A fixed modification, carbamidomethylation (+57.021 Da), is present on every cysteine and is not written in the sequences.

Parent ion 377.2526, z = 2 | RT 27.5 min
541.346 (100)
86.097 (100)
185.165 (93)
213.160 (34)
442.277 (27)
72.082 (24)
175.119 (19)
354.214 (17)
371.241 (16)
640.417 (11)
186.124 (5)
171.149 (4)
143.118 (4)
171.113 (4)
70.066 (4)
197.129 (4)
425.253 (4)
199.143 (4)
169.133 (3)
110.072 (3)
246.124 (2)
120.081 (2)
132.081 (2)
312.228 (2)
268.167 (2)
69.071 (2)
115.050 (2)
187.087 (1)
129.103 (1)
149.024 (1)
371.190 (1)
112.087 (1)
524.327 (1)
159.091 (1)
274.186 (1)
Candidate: IVVAPVR (90%); or LVVAPVR (10%)
Leucine and isoleucine cannot be told apart here.
Formula: C35H64N10O8
Precursor error: -0.3 ppm
Share of listed intensity explained: 95%
Bonds covered: 6 of 6
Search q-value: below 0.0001
Neutral mass: 752.491 Da
Order not fixed by the main ion series: none
Annotated peaks (best match): {"541.346": "y5", "86.097": "immonium L/I", "185.165": "a2", "213.160": "b2", "442.277": "y4", "72.082": "immonium V", "175.119": "y1", "354.214": "y3-NH3", "371.241": "y3", "640.417": "y6", "171.149": "int(VV-CO)", "143.118": "int(VA-CO)", "171.113": "int(VA)", "70.066": "immonium P", "197.129": "int(PV)", "425.253": "y4-NH3", "199.143": "int(VV)", "169.133": "int(PV-CO)", "312.228": "b3", "268.167": "int(VAP)", "112.087": "immonium R-NH3", "274.186": "y2"}

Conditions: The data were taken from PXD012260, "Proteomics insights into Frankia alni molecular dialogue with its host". Origin (species): Frankia alni ACN14a. Sample conditions: strain: ACN14a. The protease used was trypsin. Mass spectrometer used: Q Exactive.